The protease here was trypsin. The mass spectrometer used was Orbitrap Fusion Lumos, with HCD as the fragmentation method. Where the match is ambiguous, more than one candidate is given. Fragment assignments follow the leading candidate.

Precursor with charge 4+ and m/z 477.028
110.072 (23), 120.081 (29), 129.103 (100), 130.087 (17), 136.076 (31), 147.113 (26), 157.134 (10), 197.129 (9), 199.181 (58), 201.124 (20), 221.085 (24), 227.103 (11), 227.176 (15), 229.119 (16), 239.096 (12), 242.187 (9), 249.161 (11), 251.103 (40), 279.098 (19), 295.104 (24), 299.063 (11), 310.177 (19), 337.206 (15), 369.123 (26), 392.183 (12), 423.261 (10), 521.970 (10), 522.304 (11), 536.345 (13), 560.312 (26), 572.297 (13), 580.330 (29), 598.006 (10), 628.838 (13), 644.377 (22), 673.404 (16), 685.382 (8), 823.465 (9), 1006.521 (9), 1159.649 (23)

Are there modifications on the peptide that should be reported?
Negative.

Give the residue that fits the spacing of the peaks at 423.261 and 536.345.
It works out to 113.084, which fits leucine or isoleucine (L/I) (residue mass 113.084).

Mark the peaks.
147.113  y1 +K
310.177  y2 +Y
423.261  y3 +L
536.345  y4 +I
673.404  y5 +H
337.206  y5(2+)
1159.649  y9
580.330  y9(2+)
644.377  y10(2+) +K
521.970  y12(3+) +YI
598.006  y14(3+) +LD
227.176  b2 +LL
560.312  b9(2+)
685.382  b11(2+) +IH
129.103  y1-H2O
130.087  y1-NH3
199.181  a2
201.124  internal LD-CO
227.103  internal PE
229.119  internal LD
242.187  internal IK
251.103  internal DY-CO
279.098  internal DY
392.183  internal LDY
110.072  immonium H
120.081  immonium F
136.076  immonium Y
522.304  y12(3+) M+1

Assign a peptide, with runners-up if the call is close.
LLDYIKPEFIHILYK (confidence 99%)